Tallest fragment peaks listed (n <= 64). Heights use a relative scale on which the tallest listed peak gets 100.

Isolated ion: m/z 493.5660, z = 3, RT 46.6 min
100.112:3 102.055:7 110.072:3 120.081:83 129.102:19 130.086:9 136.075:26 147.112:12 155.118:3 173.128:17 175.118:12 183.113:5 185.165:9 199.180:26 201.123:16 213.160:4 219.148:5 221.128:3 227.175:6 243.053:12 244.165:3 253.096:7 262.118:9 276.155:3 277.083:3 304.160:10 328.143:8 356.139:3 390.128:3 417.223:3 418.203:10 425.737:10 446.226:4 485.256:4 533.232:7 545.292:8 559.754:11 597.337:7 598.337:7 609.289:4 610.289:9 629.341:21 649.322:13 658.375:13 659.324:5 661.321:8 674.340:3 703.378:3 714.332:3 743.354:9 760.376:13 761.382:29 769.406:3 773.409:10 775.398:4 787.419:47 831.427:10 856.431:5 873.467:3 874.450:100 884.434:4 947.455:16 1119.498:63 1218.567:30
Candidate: GGFVGDDGLKDNER, near certain, 99%
Theoretical neutral mass: 1477.6797 Da
Mass error: -2.4 ppm
Matched intensity: 20%
Species: Drosophila melanogaster
Annotation: 102.055 imm. E; 120.081 imm. F; 175.118 y1; 262.118 b3; 304.160 y2; 418.203 b5; 533.232 b6; 559.754 y10++; 609.289 y11++; 661.321 y5; 831.427 y7

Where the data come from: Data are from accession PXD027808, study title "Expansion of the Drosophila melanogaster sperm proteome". The sample was sourced from Drosophila melanogaster. Recorded for this sample: strain: w1118; material: sperm from seminal vesicles; time: 7 days old; medium: cornmeal medium. The digesting enzyme was trypsin. Mass spectrometer: Q Exactive.